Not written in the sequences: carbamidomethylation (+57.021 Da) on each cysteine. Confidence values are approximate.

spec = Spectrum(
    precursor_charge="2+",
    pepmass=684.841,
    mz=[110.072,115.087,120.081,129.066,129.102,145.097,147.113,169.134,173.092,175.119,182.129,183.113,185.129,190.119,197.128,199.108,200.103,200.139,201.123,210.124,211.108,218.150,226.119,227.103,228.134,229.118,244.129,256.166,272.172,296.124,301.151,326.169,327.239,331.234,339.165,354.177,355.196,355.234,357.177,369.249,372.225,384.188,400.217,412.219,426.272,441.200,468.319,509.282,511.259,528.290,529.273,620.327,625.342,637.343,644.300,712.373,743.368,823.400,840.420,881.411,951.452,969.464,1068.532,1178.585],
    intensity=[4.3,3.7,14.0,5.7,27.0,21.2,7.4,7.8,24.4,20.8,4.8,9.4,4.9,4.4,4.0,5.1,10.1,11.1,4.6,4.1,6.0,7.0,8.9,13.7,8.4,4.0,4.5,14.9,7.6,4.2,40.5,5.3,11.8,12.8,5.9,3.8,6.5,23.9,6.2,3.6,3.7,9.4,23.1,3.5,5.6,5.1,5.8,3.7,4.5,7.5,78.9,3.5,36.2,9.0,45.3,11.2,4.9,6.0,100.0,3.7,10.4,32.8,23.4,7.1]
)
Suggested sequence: TAQVEPVDGAPER - high, 99%
Mods: none
Molecular formula: C57H93N17O22
Bonds covered: 7 of 12
Measured neutral mass: 1367.667 Da
Ion assignments: 129.07: int GA; 145.10: a_2; 169.13: int PV-28; 173.09: b_2; 175.12: y_1; 197.13: int PV; 199.11: int EP-28; 200.10: int AQ; 200.14: int QV-28; 201.12: int VE-28; 211.11: int VE-18; 226.12: int GAP; 227.10: int EP; 228.13: int QV; 229.12: int VE; 301.15: b_3; 326.17: int VEP; 339.17: int QVE-18; 357.18: int QVE; 372.23: a_4; 384.19: y_3-17; 400.22: b_4; 441.20: int EPVD; 529.27: y_5; 644.30: y_6; 743.37: y_7; 969.46: y_9; 1068.53: y_10; 1178.59: y_11-18

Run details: Organisms in this study: Spodoptera frugiperda and Trichoplusia ni. The proteins underwent trypsin digestion. The software merged each recognised isotope cluster into one peak at charge 1.